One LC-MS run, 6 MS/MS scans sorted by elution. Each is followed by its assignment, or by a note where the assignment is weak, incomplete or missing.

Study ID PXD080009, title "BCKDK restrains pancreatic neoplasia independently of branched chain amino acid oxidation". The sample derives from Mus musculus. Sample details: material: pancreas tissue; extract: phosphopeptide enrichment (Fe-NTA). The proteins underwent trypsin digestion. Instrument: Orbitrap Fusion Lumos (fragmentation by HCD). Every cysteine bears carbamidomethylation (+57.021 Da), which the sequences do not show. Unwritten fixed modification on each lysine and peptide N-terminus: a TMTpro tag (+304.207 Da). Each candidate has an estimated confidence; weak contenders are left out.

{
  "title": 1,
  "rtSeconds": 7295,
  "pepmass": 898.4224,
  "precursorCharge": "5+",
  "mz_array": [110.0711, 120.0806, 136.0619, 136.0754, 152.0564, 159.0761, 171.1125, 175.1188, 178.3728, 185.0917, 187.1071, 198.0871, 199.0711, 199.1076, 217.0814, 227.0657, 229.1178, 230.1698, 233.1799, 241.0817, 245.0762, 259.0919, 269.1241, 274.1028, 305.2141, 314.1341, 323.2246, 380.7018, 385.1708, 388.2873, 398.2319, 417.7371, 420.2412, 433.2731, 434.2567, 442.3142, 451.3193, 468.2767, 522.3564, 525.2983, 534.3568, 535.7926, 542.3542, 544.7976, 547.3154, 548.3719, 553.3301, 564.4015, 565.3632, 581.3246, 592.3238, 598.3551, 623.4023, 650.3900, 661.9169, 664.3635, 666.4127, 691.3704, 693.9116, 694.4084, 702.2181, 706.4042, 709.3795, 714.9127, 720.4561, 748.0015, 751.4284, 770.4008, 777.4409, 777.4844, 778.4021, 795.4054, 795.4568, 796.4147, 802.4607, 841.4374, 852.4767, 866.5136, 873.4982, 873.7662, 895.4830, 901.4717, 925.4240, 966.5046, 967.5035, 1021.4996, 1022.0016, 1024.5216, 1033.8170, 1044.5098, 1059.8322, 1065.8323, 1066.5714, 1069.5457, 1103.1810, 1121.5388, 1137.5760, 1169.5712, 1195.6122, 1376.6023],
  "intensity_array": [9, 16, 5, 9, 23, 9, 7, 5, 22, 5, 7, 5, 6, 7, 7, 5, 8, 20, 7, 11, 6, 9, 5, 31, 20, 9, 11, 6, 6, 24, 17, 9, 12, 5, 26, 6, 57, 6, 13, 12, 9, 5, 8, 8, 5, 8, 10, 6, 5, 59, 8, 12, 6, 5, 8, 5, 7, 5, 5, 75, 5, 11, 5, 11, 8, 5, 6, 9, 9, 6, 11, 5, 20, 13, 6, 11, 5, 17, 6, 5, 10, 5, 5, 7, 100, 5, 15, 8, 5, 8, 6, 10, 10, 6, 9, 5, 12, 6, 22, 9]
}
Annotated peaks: 967.5035 = b6 | 694.4084 = b3 | 581.3246 = b2 | 451.3193 = y1 | 274.1028 = internal TGD | 434.2567 = b1 | 1195.6122 = b8 | 305.2141 = cleaved tag | 795.4568 = b4 | 120.0806 = imm. F | 598.3551 = y2 | 241.0817 = internal EE-H2O | 841.4374 = y5 | 706.4042 = y4-CH4SO | 553.3301 = a2 | 1066.5714 = b7 | 314.1341 = internal PTD | 770.4008 = y4 | 110.0711 = imm. H | 259.0919 = internal EE | 534.3568 = y2-CH4SO | 777.4409 = b4-H2O | 159.0761 = internal TG | 229.1178 = internal VE | 661.9169 = y7-CH4SO++ | 666.4127 = a3 | 171.1125 = internal PT-CO | 217.0814 = internal TD | 199.1076 = internal PT | 385.1708 = internal PTDA | 751.4284 = y8++ | 199.0711 = internal TD-H2O | 1169.5712 = y15-H3PO4++ | 245.0762 = internal ED | 852.4767 = b5 | 227.0657 = internal ED-H2O | 693.9116 = y7++
Suggested sequence: EFITGDVEPTDAESAWHS(+79.97)ENEEEDKLAGDM(+15.99)K
Confidence in the match: moderate, 65%
Lower-ranked matches: EFITGDVEPTDAES(+79.97)AWHSENEEEDKLAGDM(+15.99)K (very weak, 25%); EFITGDVEPT(+79.97)DAESAWHSENEEEDKLAGDM(+15.99)K (very weak, 10%)
Too few site-determining ions to place the modification firmly.

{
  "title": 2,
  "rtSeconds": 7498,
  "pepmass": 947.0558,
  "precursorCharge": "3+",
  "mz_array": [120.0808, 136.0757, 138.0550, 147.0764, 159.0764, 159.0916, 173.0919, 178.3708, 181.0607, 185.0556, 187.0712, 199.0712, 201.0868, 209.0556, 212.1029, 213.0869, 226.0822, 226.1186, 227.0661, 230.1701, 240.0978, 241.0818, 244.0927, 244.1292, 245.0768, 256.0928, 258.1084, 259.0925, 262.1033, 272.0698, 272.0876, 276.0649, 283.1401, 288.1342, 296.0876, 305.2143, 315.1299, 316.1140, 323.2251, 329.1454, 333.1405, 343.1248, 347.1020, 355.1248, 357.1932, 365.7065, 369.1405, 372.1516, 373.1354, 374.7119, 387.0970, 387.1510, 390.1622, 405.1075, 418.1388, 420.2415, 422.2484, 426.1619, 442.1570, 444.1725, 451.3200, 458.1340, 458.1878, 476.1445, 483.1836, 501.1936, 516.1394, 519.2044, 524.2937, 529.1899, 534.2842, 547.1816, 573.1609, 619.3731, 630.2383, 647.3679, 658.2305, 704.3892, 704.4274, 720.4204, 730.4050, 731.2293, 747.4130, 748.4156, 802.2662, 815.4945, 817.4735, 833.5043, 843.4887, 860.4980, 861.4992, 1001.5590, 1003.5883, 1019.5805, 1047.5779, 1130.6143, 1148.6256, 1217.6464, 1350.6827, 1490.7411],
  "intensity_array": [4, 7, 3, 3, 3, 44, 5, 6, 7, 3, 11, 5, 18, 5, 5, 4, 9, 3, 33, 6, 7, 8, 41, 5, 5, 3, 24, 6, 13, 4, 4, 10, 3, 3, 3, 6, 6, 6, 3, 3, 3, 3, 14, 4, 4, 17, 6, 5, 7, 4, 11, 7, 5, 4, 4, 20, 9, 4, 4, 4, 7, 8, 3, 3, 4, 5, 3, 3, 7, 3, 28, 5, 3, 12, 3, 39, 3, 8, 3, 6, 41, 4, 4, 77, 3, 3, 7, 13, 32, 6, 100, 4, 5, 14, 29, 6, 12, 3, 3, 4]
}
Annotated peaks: 861.4992 = b5 | 748.4156 = b4 | 159.0916 = imm. W | 244.0927 = y2-H2O | 730.4050 = b4-H2O | 647.3679 = b3 | 843.4887 = b5-H2O | 1047.5779 = b6 | 534.2842 = b2 | 258.1084 = internal AGE | 420.2415 = b1 | 201.0868 = internal AE | 347.1020 = internal CDA | 1019.5805 = a6 | 833.5043 = a5 | 262.1033 = y2 | 1148.6256 = b7 | 619.3731 = a3 | 387.0970 = internal ECD-H2O | 187.0712 = internal GE | 276.0649 = internal CD | 241.0818 = internal EE-H2O | 387.1510 = internal AGEE | 240.0978 = internal AGE-H2O | 373.1354 = y4-NH3 | 305.2143 = cleaved tag | 316.1140 = y3-NH3 | 1130.6143 = b7-H2O | 720.4204 = a4 | 259.0925 = internal EE | 315.1299 = y3-H2O | 390.1622 = y4 | 173.0919 = internal AE-CO | 245.0768 = y2-NH3 | 372.1516 = y4-H2O | 501.1936 = y5-H2O | 405.1075 = internal ECD | 418.1388 = internal CDAA | 1490.7411 = b11-H3PO4 | 476.1445 = internal GEEC | 329.1454 = internal AAEG | 288.1342 = internal WT | 333.1405 = y3 | 519.2044 = y5 | 159.0764 = internal GE-CO | 1217.6464 = b8-H2O | 1350.6827 = b9
Suggested sequence: DNLTLWTSDS(+79.97)AGEECDAAEGAEN
Confidence in the match: strong, 95%
Share of listed intensity explained: 72%

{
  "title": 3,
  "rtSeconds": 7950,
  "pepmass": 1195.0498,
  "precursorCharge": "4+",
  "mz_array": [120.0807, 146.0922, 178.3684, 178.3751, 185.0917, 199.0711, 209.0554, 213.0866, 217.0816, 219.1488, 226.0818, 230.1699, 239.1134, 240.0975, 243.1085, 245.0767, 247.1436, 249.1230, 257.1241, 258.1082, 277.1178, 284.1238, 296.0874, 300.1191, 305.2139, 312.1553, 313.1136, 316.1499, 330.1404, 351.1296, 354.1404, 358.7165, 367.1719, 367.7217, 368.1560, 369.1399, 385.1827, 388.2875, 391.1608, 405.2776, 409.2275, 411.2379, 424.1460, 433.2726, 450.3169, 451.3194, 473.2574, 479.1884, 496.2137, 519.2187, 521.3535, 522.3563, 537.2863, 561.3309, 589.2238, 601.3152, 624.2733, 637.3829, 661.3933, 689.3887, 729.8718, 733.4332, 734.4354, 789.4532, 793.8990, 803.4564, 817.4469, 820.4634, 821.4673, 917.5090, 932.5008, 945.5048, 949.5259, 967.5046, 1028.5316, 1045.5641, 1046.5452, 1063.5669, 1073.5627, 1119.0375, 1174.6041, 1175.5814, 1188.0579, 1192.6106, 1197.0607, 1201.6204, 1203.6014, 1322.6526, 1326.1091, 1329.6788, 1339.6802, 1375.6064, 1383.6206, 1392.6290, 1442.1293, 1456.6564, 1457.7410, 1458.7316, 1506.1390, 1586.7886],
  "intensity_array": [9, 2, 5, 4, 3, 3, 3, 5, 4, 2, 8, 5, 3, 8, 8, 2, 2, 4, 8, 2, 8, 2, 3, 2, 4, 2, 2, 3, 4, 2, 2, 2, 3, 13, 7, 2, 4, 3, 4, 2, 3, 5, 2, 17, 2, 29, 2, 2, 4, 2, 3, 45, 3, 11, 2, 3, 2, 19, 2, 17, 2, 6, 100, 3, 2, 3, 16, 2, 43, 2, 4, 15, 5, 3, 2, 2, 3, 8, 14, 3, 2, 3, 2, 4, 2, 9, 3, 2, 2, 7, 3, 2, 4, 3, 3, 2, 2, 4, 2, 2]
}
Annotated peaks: 734.4354 = y4 | 522.3563 = y2 | 821.4673 = y5 | 451.3194 = y1 | 637.3829 = y3 | 433.2726 = b1 | 689.3887 = b3 | 817.4469 = b4 | 945.5048 = b5 | 1073.5627 = b6 | 367.7217 = y4++ | 561.3309 = b2 | 120.0807 = imm. F | 1201.6204 = b7 | 257.1241 = internal QQ | 1063.5669 = y7 | 277.1178 = internal FE | 240.0975 = internal QE-H2O | 243.1085 = internal NQ | 1329.6788 = b8 | 213.0866 = internal PD | 949.5259 = y6 | 411.2379 = y5++ | 305.2139 = cleaved tag | 932.5008 = y6-NH3 | 330.1404 = internal NQS | 1192.6106 = y8 | 391.1608 = internal FEN | 1383.6206 = b19++ | 385.1827 = internal QQQ | 217.0816 = internal SE | 249.1230 = internal FE-CO | 1339.6802 = y9 | 316.1499 = internal SEV | 1046.5452 = y7-NH3 | 199.0711 = internal SE-H2O | 1175.5814 = y8-NH3 | 803.4564 = y5-H2O | 789.4532 = a4 | 185.0917 = internal SP | 405.2776 = a1 | 1174.6041 = y8-H2O | 219.1488 = internal VF-CO | 247.1436 = internal VF | 1188.0579 = y18++ | 300.1191 = internal SPD | 661.3933 = a3 | 358.7165 = y4-H2O++ | 284.1238 = internal PDA | 917.5090 = a5 | 519.2187 = internal FENQ | 245.0767 = internal ED | 1045.5641 = y7-H2O | 1457.7410 = b9 | 1456.6564 = b21-H3PO4++ | 258.1082 = internal QE | 1322.6526 = y9-NH3
Suggested sequence: QQQQQQQQQQQEQQHS(+79.97)SFEDELSEVFENQSPDAK
Confidence in the match: weak, 50%
Lower-ranked matches: QQQQQQQQQQQEQQHSS(+79.97)FEDELSEVFENQSPDAK (weak, 40%); QQQQQQQQQQQEQQHSSFEDELS(+79.97)EVFENQSPDAK (very weak, 10%)
Too few site-determining ions to place the modification firmly.

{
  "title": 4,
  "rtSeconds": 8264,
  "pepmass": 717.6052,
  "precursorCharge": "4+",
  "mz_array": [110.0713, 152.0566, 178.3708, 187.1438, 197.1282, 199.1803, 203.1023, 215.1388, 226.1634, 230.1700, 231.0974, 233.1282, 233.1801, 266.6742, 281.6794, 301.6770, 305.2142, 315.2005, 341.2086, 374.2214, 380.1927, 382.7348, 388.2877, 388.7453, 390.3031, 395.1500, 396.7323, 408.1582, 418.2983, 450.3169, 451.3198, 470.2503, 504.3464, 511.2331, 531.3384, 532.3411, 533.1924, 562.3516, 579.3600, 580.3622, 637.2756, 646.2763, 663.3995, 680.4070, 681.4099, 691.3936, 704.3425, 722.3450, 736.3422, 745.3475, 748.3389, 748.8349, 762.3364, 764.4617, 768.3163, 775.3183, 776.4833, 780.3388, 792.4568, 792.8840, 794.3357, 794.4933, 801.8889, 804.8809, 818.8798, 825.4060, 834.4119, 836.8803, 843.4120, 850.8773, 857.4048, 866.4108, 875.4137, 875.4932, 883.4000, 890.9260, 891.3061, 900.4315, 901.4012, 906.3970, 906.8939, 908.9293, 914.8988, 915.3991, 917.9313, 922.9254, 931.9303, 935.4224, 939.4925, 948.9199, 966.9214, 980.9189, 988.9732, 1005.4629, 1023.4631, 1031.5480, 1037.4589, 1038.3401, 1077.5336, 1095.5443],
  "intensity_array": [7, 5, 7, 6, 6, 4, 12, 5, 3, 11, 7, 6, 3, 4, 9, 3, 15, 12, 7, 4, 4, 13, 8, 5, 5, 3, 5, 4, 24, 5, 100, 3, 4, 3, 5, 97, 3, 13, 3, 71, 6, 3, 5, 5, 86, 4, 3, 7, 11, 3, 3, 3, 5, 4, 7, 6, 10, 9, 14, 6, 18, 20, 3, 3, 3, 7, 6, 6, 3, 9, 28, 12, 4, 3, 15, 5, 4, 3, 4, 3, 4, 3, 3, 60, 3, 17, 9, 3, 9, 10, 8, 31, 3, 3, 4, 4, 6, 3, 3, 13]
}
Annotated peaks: 451.3198 = y1 | 532.3411 = b2 | 681.4099 = y3 | 580.3622 = y2 | 915.3991 = b12++ | 980.9189 = b13++ | 418.2983 = b1 | 794.4933 = y4 | 794.3357 = b10++ | 305.2142 = cleaved tag | 792.4568 = b4 | 1095.5443 = b7-H3PO4 | 562.3516 = y2-H2O | 866.4108 = b12-H3PO4++ | 203.1023 = internal TE-CO | 776.4833 = y4-H2O | 281.6794 = y2-H2O++ | 931.9303 = b13-H3PO4++ | 850.8773 = b11++ | 939.4925 = b5 | 768.3163 = internal PCHIEM | 110.0713 = imm. H | 341.2086 = y3++ | 231.0974 = internal TE | 637.2756 = internal PCHIE | 1037.4589 = b14++ | 187.1438 = internal LT-CO | 197.1282 = internal LT-H2O | 390.3031 = a1 | 215.1388 = internal LT | 388.7453 = y4-H2O++ | 663.3995 = y3-H2O | 764.4617 = a4 | 408.1582 = internal PYM(+15.99) | 906.8939 = b12-NH3++ | 504.3464 = a2 | 380.1927 = internal HIE | 745.3475 = b10-H3PO4++ | 395.1500 = internal PCH | 906.3970 = b12-H2O++ | 875.4932 = b5-CH4SO | 801.8889 = b11-H3PO4++ | 511.2331 = internal HIEM | 226.1634 = y1++
Suggested sequence: INPYM(+15.99)SS(+79.97)PCHIEMILTEK
Confidence in the match: moderate, 80%
Lower-ranked matches: INPYM(+15.99)S(+79.97)SPCHIEMILTEK (very weak, 20%)
Too few site-determining ions to place the modification firmly.

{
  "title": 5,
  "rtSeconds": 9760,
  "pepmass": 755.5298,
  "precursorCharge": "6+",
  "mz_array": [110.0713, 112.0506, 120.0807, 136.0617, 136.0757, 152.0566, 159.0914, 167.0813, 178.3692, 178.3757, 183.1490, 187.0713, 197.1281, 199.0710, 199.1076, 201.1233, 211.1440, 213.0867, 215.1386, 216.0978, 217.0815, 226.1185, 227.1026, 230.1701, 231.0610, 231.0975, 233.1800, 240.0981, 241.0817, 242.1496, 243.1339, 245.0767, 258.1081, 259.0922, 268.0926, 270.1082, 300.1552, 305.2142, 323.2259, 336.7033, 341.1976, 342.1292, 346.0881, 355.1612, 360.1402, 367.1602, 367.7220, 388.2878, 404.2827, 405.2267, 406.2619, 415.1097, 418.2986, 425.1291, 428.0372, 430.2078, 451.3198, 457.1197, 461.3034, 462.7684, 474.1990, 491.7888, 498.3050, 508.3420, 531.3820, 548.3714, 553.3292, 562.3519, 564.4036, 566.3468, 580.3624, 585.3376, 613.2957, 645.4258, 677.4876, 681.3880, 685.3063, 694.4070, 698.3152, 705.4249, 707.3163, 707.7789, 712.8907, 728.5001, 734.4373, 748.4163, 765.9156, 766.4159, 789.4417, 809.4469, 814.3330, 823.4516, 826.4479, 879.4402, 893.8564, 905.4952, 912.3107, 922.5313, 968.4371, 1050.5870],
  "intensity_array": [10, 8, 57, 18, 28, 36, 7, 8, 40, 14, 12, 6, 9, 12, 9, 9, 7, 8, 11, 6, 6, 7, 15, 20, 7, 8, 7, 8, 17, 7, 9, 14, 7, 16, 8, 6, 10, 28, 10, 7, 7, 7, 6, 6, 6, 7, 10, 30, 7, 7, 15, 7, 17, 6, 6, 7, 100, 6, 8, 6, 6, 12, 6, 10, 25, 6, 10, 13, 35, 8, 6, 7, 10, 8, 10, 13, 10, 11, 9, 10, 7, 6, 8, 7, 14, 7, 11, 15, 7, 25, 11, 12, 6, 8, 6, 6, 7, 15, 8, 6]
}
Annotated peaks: 451.3198 = y1 | 120.0807 = imm. F | 564.4036 = y2 | 305.2142 = cleaved tag | 136.0757 = imm. Y | 809.4469 = b4 | 406.2619 = b1 | 922.5313 = b5 | 681.3880 = b3 | 553.3292 = b2 | 677.4876 = y3 | 566.3468 = y7-H2O++ | 226.1185 = internal AGP | 342.1292 = internal TEE-H2O | 1050.5870 = b6 | 360.1402 = internal TEE | 216.0978 = internal SAG | 346.0881 = internal DDD
Suggested sequence: TFQQIQEEEDDDYPGSYS(+79.97)PQDPSAGPLLTEELIK
Confidence in the match: very weak, 35%
Lower-ranked matches: TFQQIQEEEDDDYPGSYSPQDPSAGPLLT(+79.97)EELIK (very weak, 25%); TFQQIQEEEDDDY(+79.97)PGSYSPQDPSAGPLLTEELIK (very weak, 10%); TFQQIQEEEDDDYPGSY(+79.97)SPQDPSAGPLLTEELIK (very weak, 10%); other (very weak, 20%)
Too few site-determining ions to place the modification firmly.

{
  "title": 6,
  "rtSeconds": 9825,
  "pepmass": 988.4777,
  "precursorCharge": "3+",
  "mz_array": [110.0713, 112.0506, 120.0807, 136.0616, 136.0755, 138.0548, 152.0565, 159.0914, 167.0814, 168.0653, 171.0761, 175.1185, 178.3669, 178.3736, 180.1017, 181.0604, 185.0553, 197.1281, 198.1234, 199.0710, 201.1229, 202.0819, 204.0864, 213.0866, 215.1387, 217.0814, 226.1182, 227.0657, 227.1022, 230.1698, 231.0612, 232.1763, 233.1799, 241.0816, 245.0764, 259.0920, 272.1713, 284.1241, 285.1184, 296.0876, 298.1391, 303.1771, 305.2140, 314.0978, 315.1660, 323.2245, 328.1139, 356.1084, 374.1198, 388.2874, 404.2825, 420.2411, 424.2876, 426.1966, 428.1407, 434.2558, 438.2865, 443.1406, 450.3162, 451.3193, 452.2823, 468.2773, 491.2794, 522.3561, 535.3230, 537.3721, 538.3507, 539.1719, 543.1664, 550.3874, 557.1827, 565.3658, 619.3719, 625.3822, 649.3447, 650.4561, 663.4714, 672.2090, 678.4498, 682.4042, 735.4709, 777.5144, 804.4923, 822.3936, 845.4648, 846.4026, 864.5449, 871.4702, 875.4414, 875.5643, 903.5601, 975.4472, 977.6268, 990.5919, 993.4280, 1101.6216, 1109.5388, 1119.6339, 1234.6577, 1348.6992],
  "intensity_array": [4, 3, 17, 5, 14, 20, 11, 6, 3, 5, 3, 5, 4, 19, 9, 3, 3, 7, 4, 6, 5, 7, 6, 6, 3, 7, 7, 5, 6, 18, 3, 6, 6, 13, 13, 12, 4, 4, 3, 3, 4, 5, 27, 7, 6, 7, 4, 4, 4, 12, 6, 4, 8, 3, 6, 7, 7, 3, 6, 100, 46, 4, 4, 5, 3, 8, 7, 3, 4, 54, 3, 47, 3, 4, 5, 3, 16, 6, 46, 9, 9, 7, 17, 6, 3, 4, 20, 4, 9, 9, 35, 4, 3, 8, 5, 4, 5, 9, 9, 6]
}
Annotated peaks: 451.3193 = y1 | 550.3874 = y2 | 565.3658 = b2 | 678.4498 = b3 | 452.2823 = b1 | 903.5601 = b6-H3PO4 | 305.2140 = cleaved tag | 864.5449 = y5 | 804.4923 = b5-H3PO4 | 120.0807 = imm. F | 663.4714 = y3 | 245.0764 = internal ED | 1234.6577 = b9-H3PO4 | 735.4709 = b4 | 1119.6339 = b8-H3PO4 | 990.5919 = b7-H3PO4 | 424.2876 = a1 | 537.3721 = a2 | 202.0819 = internal SN | 217.0814 = internal SE | 777.5144 = y4 | 1348.6992 = b10-H3PO4 | 315.1660 = internal ISN | 199.0710 = internal SE-H2O | 227.0657 = internal ED-H2O | 201.1229 = internal IS | 374.1198 = internal EDE | 356.1084 = internal EDE-H2O | 650.4561 = a3 | 977.6268 = y6
Suggested sequence: FIIGS(+79.97)VSEDNS(+79.97)EDEISNLVK
Confidence in the match: strong, 85%
Lower-ranked matches: FIIGSVS(+79.97)EDNS(+79.97)EDEISNLVK (very weak, 15%)
Too few site-determining ions to place the modification firmly.
Share of listed intensity explained: 56%